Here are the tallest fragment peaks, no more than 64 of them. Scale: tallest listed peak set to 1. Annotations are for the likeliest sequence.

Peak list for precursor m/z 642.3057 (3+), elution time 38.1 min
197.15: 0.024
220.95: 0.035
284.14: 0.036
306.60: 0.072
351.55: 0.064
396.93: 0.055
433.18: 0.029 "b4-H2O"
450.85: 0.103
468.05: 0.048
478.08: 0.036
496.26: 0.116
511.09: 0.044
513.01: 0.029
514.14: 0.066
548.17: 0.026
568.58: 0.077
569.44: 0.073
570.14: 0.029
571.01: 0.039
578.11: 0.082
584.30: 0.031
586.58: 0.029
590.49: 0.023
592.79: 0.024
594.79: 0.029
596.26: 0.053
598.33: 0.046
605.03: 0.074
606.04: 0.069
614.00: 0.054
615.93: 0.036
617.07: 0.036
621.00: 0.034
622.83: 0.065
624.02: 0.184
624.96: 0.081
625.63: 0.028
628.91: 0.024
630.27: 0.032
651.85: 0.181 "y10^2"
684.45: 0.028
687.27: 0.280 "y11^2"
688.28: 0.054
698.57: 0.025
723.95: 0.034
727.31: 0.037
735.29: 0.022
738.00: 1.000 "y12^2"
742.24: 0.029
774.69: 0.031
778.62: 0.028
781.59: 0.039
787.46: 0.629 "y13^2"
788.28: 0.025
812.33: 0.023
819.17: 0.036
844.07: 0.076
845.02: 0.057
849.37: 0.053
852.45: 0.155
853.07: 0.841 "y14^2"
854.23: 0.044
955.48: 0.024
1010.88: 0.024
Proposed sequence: GYMVTAYENVGLWHER (90%)
Formula: C87H125N23O25S; Precursor error: +0.8 ppm; Matched intensity: 51%; Bond coverage: 5 of 15; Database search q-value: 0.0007; Protein's organism: Trichococcus patagoniensis; Neutral mass: 1923.895 Da; Residues whose order the peaks leave open: G1-Y2, Y7-R16

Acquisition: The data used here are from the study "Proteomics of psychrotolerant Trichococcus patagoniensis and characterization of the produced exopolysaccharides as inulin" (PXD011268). Biological source: Trichococcus patagoniensis. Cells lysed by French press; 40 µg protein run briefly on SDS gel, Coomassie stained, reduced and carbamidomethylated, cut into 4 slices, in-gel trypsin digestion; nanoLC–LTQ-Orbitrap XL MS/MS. Recorded for this sample: strain: DSM 18806T; material: cells; treatment: growth at 30 °C; extract: French press lysate, in-gel tryptic digest; fraction: gel slice b. Proteolytic enzyme: trypsin. Ion dissociation was performed by CID. MS2 resolution: low (0.5 m/z tolerance).